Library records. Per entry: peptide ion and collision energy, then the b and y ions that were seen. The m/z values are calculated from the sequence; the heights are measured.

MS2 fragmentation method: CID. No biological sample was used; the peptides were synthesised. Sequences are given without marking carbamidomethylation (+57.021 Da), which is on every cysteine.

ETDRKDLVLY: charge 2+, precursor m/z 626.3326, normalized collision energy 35
-----
535.80 [1000] (b9^2)
957.50 [799] (b8)
295.17 [433] (y2)
858.43 [281] (b7)
453.77 [192] (y7^2)
561.81 [183] (y9^2)
745.35 [166] (b6)
479.25 [160] (b8^2)
906.54 [83] (y7)
429.72 [66] (b7^2)
511.29 [53] (y8^2)
502.23 [48] (b4)
1070.58 [44] (b9)
507.32 [34] (y4)
182.08 [32] (y1)
346.12 [25] (b3)
630.32 [23] (b5)
394.23 [21] (y3)
1021.57 [20] (y8)
750.44 [19] (y6)
373.18 [17] (b6^2)
231.10 [16] (b2)
1122.62 [2] (y9)
-----

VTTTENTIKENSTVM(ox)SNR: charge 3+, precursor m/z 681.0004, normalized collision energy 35
-----
920.94 [1000] (y16^2)
523.23 [269] (y4)
870.42 [231] (y15^2)
622.30 [173] (y5)
819.89 [163] (y14^2)
591.28 [150] (y10^2)
723.35 [146] (y6)
971.46 [125] (y17^2)
616.31 [124] (b11^2)
810.38 [113] (y7)
755.37 [112] (y13^2)
659.83 [106] (b12^2)
376.19 [87] (y3)
759.89 [76] (b14^2)
833.40 [63] (b15^2)
860.44 [58] (b8)
698.35 [54] (y12^2)
747.35 [51] (b7)
647.82 [49] (y11^2)
559.29 [43] (b10^2)
710.35 [42] (b13^2)
201.12 [32] (b2)
532.26 [31] (b5)
924.42 [30] (y8)
646.30 [26] (b6)
876.92 [23] (b16^2)
311.65 [23] (y5^2)
362.18 [21] (y6^2)
1231.62 [20] (b11)
1053.46 [20] (y9)
405.69 [20] (y7^2)
1117.57 [18] (b10)
289.16 [18] (y2)
933.94 [17] (b17^2)
527.24 [15] (y9^2)
462.71 [14] (y8^2)
988.53 [14] (b9)
1318.65 [12] (b12)
403.22 [12] (b4)
494.77 [6] (b9^2)
1419.70 [6] (b13)
262.12 [5] (y4^2)
302.17 [3] (b3)
1181.56 [2] (y10)
1518.76 [1] (b14)
1294.64 [1] (y11)
1509.73 [1] (y13)
-----

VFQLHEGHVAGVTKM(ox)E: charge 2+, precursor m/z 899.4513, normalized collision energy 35
-----
752.41 [1000] (b14^2)
1274.66 [952] (b12)
1047.54 [539] (b9)
524.24 [493] (y4)
524.27 [493] (b9^2)
825.92 [482] (b15^2)
1118.57 [460] (b10)
751.37 [432] (y7)
754.39 [425] (b6)
680.33 [416] (y6)
850.43 [377] (y8)
1044.51 [365] (y10)
625.35 [330] (b5)
776.38 [243] (y14^2)
811.41 [237] (b7)
1310.62 [230] (y12)
688.36 [225] (b13^2)
948.47 [223] (b8)
1173.56 [201] (y11)
637.84 [195] (b12^2)
1175.60 [181] (b11)
712.35 [159] (y13^2)
488.29 [145] (b4)
559.79 [144] (b10^2)
655.81 [137] (y12^2)
1375.71 [136] (b13)
375.20 [132] (b3)
1423.70 [132] (y13)
295.10 [128] (y2)
623.31 [115] (y5)
423.19 [104] (y3)
987.49 [81] (y9)
1503.81 [76] (b14)
474.74 [56] (b8^2)
1551.76 [26] (y14)
522.76 [21] (y10^2)
587.28 [16] (y11^2)
425.72 [14] (y8^2)
494.25 [12] (y9^2)
1650.84 [11] (b15)
-----

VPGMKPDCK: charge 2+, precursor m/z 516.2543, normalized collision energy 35
-----
466.72 [1000] (y8^2)
725.37 [756] (b7)
307.14 [590] (y2)
835.38 [138] (y7)
418.19 [107] (y7^2)
385.19 [50] (b4)
647.32 [49] (y5)
885.40 [39] (b8)
778.36 [26] (y6)
932.43 [23] (y8)
197.13 [16] (b2)
443.20 [16] (b8^2)
254.15 [14] (b3)
422.17 [9] (y3)
519.22 [7] (y4)
324.16 [6] (y5^2)
260.12 [4] (y4^2)
147.11 [2] (y1)
257.15 [2] (b5^2)
610.34 [1] (b6)
389.68 [1] (y6^2)
-----

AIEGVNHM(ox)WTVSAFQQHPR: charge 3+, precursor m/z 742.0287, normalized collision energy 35
-----
976.96 [1000] (b17^2)
1020.48 [944] (y17^2)
721.36 [859] (b7)
970.49 [736] (y8)
812.42 [678] (y6)
665.35 [677] (y5)
955.96 [506] (y16^2)
272.17 [493] (y2)
537.29 [368] (y4)
409.23 [354] (y3)
883.45 [264] (y7)
877.91 [233] (y14^2)
578.27 [220] (b10^2)
671.32 [205] (b12^2)
485.75 [198] (y8^2)
1069.55 [194] (y9)
820.89 [184] (y13^2)
535.28 [181] (y9^2)
442.23 [162] (y7^2)
1254.59 [156] (b11)
627.80 [151] (b11^2)
585.80 [144] (y10^2)
406.71 [126] (y6^2)
1054.48 [124] (b9)
908.43 [110] (b16^2)
868.40 [98] (b8)
1025.48 [84] (b18^2)
1155.53 [83] (b10)
584.30 [73] (b6)
470.26 [66] (b5)
1412.66 [63] (b13)
314.17 [62] (b3)
1170.60 [60] (y10)
371.19 [54] (b4)
844.40 [53] (b15^2)
527.74 [51] (b9^2)
780.37 [49] (b14^2)
1341.63 [46] (b12)
678.84 [43] (y11^2)
269.15 [40] (y4^2)
752.36 [39] (y12^2)
333.18 [30] (y5^2)
1559.73 [24] (b14)
1077.02 [24] (y18^2)
1815.85 [24] (b16)
1356.68 [13] (y11)
361.19 [7] (b7^2)
1503.72 [4] (y12)
-----

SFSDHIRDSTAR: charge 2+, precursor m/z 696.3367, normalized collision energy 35
-----
687.31 [1000] (b6)
478.26 [825] (y8^2)
434.24 [354] (y4)
958.44 [345] (b8)
549.26 [94] (y5)
1217.55 [76] (b11)
652.82 [70] (y11^2)
843.41 [44] (b7)
574.23 [38] (b5)
579.29 [37] (y10^2)
609.28 [32] (b11^2)
523.24 [32] (b9^2)
409.73 [23] (y7^2)
479.72 [23] (b8^2)
1146.52 [21] (b10)
535.77 [20] (y9^2)
573.76 [19] (b10^2)
437.17 [14] (b4)
955.51 [10] (y8)
344.16 [7] (b6^2)
347.20 [6] (y3)
1045.47 [6] (b9)
422.21 [6] (b7^2)
246.16 [5] (y2)
818.45 [5] (y7)
353.19 [4] (y6^2)
705.36 [3] (y6)
322.14 [3] (b3)
1157.57 [2] (y10)
235.11 [2] (b2)
-----

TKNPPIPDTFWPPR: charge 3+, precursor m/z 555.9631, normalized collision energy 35
-----
508.25 [1000] (y8^2)
369.22 [550] (y3)
649.33 [503] (b11^2)
651.38 [503] (b6)
538.30 [278] (b5)
718.87 [269] (y12^2)
661.85 [139] (y11^2)
482.76 [95] (b9^2)
1015.50 [87] (y8)
230.15 [80] (b2)
278.16 [80] (y4^2)
702.37 [73] (y5)
269.65 [67] (b5^2)
326.19 [64] (b6^2)
344.19 [57] (b3)
351.69 [51] (y5^2)
1111.58 [44] (b10)
272.17 [38] (y2)
185.12 [36] (y3^2)
432.23 [34] (b8^2)
374.72 [32] (b7^2)
613.32 [27] (y10^2)
697.86 [25] (b12^2)
402.21 [25] (y6^2)
863.46 [25] (b8)
803.42 [25] (y6)
441.25 [24] (b4)
964.51 [23] (b9)
918.45 [22] (y7)
175.12 [20] (y1)
1297.66 [11] (b11)
564.80 [10] (y9^2)
748.44 [10] (b7)
221.13 [10] (b4^2)
555.30 [4] (y4)
1225.64 [2] (y10)
1128.58 [2] (y9)
-----

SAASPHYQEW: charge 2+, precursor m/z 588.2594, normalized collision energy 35
-----
971.42 [1000] (b9)
509.22 [783] (y8^2)
842.38 [411] (b8)
859.37 [341] (y6)
946.41 [316] (y7)
205.10 [267] (y1)
1017.44 [218] (y8)
317.15 [123] (b4)
486.21 [120] (b9^2)
230.11 [92] (b3)
334.14 [90] (y2)
551.26 [68] (b6)
544.74 [45] (y9^2)
714.32 [44] (b7)
762.32 [38] (y5)
625.26 [35] (y4)
462.20 [27] (y3)
473.71 [25] (y7^2)
430.19 [15] (y6^2)
414.20 [13] (b5)
276.13 [3] (b6^2)
-----